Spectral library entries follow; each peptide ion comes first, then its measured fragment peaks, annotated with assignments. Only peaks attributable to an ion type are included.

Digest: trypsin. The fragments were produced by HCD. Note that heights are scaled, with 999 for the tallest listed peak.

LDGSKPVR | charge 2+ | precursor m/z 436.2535
86.095 = 921 (imm. L/I)
175.117 = 999 (y1)
201.122 = 200 (a2)
229.120 = 243 (b2)
313.188 = 167 (y6-H2O²⁺)
322.197 = 926 (y6²⁺)
370.706 = 166 (y7-H2O²⁺)
371.240 = 669 (y3)
379.711 = 842 (y7²⁺)
499.336 = 181 (y4)
643.393 = 851 (y6)
758.412 = 644 (y7)
Certainty: 0.95